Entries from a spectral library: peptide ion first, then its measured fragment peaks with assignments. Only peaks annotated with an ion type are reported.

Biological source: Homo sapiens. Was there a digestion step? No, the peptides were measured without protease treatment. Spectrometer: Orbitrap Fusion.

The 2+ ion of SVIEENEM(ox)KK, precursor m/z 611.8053
129.1025;10 y1-H2O, 130.0865;2 y1-NH3, 147.1132;2 y1, 159.1129;100 a2, 187.1081;50 b2,
215.1391;12 int(IE-CO), 243.1337;16 int(IE), 275.2084;5 y2, 276.1395;2 int(M(ox)K), 277.0854;3 int(EM(ox)),
300.1927;8 b3, 358.2451;6 y3-CH4SO, 422.2478;5 y3, 453.2078;11 y7-H2O 2+, 462.2129;5 y7 2+,
486.7567;5 y8-CH4SO 2+, 518.7531;34 y8 2+, 601.3340;3 y5-CH4SO, 665.3304;20 y5, 730.3757;35 y6-CH4SO,
776.3663;9 y6-H2O, 794.3727;45 y6, 859.4175;84 y7-CH4SO, 905.4134;14 y7-H2O, 923.4143;98 y7,
972.5004;80 y8-CH4SO, 1018.4897;6 y8-H2O, 1036.4985;70 y8
Conf.: 0.99